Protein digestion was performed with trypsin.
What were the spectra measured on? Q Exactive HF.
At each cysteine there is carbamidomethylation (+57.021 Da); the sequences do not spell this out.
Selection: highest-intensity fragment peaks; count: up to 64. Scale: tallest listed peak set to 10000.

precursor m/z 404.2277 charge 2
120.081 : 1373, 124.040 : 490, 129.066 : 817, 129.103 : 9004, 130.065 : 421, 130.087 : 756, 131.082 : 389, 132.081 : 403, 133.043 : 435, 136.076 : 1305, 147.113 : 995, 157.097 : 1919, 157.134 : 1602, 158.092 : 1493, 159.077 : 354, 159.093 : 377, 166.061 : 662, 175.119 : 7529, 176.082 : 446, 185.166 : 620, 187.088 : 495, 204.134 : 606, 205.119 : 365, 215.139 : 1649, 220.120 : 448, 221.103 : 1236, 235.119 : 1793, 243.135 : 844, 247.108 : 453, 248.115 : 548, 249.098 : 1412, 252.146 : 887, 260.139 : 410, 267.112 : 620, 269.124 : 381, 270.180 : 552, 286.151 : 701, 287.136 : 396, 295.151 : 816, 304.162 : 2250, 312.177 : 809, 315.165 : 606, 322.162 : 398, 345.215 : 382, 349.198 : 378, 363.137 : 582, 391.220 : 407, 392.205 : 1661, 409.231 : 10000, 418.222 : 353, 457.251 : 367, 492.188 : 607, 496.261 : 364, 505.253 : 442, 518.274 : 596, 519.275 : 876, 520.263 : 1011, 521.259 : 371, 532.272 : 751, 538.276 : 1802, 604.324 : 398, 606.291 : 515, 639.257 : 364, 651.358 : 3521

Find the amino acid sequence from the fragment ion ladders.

From precursor m/z 404.2277 and charge 2+, the neutral mass comes to 806.441 Da.

From a start of water plus a proton (19.018), the y ions read from the C-terminal end:
y1 175.119: +156.101 = R
y2 312.177: +137.058 = H
y3 409.231: +97.054 = P
y4 538.276: +129.045 = E
y5 651.358: +113.082 = L/I
Remaining mass between the last y ion and MH+: 156.09 = possibly R, or G + V

Take a proton (1.007) as the start and read the b series from the N-terminus:
b 157.097: +156.090 = possibly R, or G + V
b 270.180: +113.083 = L/I

That gives [gap 156.090]LEPHR; these steps do not settle the rest. L stands for leucine or isoleucine, which have the same mass.

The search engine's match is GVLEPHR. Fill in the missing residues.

156.090: GV, 156.090 by calculation
Calculated mass 806.440 Da; observed 806.441 Da.

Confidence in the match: 99%
Identified fragments: 409.231 y(3) | 129.103 a(2) | 175.119 y(1) | 651.358 y(5) | 157.097 b(2) | 538.276 y(4) | 235.119 PH internal | 392.205 y(3)-NH3 | 215.139 LE-CO internal | 158.092 y(1)-NH3 | 520.263 y(4)-H2O | 243.135 LE internal | 295.151 y(2)-NH3 | 312.177 y(2) | 270.180 b(3) | 391.220 y(3)-H2O